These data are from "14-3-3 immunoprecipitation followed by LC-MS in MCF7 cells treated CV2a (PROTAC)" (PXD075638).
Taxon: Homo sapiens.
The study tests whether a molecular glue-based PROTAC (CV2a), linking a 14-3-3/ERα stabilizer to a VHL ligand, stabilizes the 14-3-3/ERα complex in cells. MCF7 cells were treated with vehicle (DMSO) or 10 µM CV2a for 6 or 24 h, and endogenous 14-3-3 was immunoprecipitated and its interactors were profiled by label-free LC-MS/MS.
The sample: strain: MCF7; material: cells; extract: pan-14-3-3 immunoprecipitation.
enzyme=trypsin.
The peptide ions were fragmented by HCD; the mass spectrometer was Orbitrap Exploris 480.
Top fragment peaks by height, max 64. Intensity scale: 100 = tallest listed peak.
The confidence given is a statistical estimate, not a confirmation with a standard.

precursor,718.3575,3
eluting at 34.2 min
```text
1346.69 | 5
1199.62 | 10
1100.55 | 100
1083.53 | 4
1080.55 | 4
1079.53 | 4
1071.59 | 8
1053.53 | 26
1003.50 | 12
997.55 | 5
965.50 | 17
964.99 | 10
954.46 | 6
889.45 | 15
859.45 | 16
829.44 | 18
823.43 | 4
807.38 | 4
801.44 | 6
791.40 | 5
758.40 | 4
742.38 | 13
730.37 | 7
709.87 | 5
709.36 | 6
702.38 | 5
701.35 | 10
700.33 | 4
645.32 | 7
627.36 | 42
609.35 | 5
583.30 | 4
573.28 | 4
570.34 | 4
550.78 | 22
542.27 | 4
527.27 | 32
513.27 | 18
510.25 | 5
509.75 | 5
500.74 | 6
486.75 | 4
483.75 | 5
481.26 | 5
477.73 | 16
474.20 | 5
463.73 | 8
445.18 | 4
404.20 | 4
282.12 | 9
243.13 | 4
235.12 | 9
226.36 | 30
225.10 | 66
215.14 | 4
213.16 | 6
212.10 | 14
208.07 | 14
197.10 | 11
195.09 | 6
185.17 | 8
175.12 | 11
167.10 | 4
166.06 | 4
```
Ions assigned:
| m/z | ion |
|---|---|
| 175.12 | y1+ |
| 195.09 | HG internal |
| 197.10 | a2+ |
| 212.10 | PN internal |
| 225.10 | b2+ |
| 235.12 | PH internal |
| 282.12 | b3+ |
| 404.20 | b7++ |
| 445.18 | b4+ |
| 474.20 | PNFN(deam) internal |
| 477.73 | b8++ |
| 481.26 | PHFV internal |
| 527.27 | b9++ |
| 542.27 | y10-NH3++ |
| 550.78 | y10++ |
| 570.34 | y5+ |
| 573.28 | b5+ |
| 627.36 | y6+ |
| 742.38 | y7+ |
| 807.38 | b7+ |
| 889.45 | y8+ |
| 954.46 | b8+ |
| 964.99 | y17++ |
| 965.50 | y17++ 13C |
| 1003.50 | y9+ |
| 1053.53 | b9+ |
| 1083.53 | y10-NH3+ |
| 1100.55 | y10+ |
| 1199.62 | y11+ |
| 1346.69 | y12+ |
Putative IDs:
#1 SHGYKPHFVPNFN(deam)GPNAIR: 99%
Mods: deamidation on N13
Molecular formula: C99H141N29O26
Matched intensity: 66%
Bonds covered: 13 of 18
From protein: Protein FAM83B (FAM83B, Q5T0W9)
Organism: Homo sapiens
Observed mass: 2152.051 Da
Stretches of unproven order: S1-H2, P6-H7, P15-I18